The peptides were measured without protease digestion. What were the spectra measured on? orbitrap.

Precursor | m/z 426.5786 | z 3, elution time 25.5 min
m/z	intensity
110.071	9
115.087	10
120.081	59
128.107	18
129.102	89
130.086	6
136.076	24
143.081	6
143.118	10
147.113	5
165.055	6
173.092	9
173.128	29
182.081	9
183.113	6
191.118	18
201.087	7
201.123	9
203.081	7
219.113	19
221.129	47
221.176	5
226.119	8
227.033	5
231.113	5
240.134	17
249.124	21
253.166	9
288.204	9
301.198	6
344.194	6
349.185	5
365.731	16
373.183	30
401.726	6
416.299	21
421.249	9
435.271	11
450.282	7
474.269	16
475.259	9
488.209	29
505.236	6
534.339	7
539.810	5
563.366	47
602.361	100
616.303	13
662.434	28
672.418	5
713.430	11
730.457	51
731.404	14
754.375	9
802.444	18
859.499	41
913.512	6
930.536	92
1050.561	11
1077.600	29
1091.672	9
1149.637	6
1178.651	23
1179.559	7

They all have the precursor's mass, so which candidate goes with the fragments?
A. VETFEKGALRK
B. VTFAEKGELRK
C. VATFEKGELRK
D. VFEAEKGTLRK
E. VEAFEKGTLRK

Option B: VTFAEKGELRK.

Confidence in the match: confident, 99%
Annotation:
120.081  immonium F
129.102  y1-H2O+
130.086  y1-NH3+
147.113  y1+
173.092  internal-AE-CO
173.128  a2+
183.113  b2-H2O+
191.118  internal-FA-CO
201.087  internal-AE
201.123  b2+
219.113  internal-FA
221.129  internal-TF-CO
231.113  internal-TF-H2O
249.124  internal-TF
365.731  y6++
416.299  y3+
421.249  y7-H2O++
602.361  y5+
713.430  y6-NH3+
730.457  y6+
859.499  y7+
913.512  y8-NH3+
930.536  y8+
1077.600  y9+
1178.651  y10+